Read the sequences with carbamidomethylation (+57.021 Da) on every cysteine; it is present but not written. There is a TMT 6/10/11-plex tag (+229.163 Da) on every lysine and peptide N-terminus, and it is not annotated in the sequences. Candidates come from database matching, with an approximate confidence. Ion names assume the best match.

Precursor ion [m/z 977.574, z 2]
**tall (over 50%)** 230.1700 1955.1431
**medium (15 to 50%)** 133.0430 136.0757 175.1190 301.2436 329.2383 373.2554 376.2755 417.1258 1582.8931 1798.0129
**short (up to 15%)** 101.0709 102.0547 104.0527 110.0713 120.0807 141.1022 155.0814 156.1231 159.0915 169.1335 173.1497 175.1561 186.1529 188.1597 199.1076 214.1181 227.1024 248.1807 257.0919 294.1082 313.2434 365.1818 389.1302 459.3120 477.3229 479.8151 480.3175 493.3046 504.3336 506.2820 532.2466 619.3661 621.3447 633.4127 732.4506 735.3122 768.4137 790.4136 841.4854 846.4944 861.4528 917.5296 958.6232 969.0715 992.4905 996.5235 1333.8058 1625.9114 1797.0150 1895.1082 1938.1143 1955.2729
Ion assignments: y1 +R at 175.1190 | y3 +VV at 373.2554 | y6 +KLD at 958.6232 | y6^2+ at 479.8151 | y9 +FLD at 1333.8058 | y11 +YE at 1625.9114 | b1 +V at 329.2383 | b3 +YE at 621.3447 | b4 +F at 768.4137 | b6 +LD at 996.5235 | a1 at 301.2436 | E immonium at 102.0547 | F immonium at 120.0807 | Y immonium at 136.0757 | whole tag at 230.1700 | y6^2+ 13C at 480.3175
Sequence: VYEFLDKLDVVR (0.99)
Mods: only the fixed ones | Calculated monoisotopic mass: 1953.1341 Da | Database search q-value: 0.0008 | Source protein: 26S proteasome non-ATPase regulatory subunit 3 (PSMD3, O43242) | Position in protein: 217-228 | Taxon: Homo sapiens | Order taken from the database: Y2-E3, L5-D6, K7-D9

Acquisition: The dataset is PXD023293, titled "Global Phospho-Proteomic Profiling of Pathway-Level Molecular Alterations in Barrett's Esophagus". The sample was sourced from Homo sapiens. Conditions of this sample: material: esophageal biopsy; multiplexed: Barrett's esophagus, paired adjacent normal and non-Barrett's control biopsies. The protease used was trypsin. What were the spectra measured on? Q Exactive HF-X. These are deconvoluted peaks, so an ion of higher charge, the precursor included, can appear at its 1+ m/z.